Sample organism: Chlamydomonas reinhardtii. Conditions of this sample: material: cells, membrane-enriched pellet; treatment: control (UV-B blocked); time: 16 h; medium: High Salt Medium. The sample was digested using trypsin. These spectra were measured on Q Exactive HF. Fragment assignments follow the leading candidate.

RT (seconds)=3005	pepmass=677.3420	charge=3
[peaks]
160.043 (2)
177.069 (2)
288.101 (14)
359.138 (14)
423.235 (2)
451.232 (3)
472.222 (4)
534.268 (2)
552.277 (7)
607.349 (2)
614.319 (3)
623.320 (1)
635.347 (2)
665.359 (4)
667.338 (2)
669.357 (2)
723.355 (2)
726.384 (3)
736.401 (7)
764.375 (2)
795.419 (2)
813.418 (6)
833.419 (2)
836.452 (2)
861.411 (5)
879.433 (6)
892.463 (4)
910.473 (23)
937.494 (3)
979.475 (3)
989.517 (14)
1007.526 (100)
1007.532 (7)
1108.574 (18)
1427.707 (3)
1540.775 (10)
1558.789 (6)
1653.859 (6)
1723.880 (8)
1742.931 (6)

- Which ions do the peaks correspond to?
  1007.526 (y11); 910.473 (y10); 1108.574 (y12); 288.101 (b2); 989.517 (y11-H2O); 359.138 (b3); 1540.775 (y16-H2O); 1742.931 (y18); 813.418 (y9); 1558.789 (y16); 1653.859 (y17-H2O); 472.222 (b4); 892.463 (y10-H2O); 614.319 (y13-H2O++); 451.232 (LEAH internal); 1427.707 (y15-H2O); 726.384 (y8); 723.355 (y15++); 160.043 (b1); 623.320 (y13++)

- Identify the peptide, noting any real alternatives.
  [Formyl]-MQAILEAHTPPSGSLGAGHK
Probability correct: 0.90
Other possibilities: nothing close

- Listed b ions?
  b1, b2, b3 and b4.

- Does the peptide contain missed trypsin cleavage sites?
  None were missed.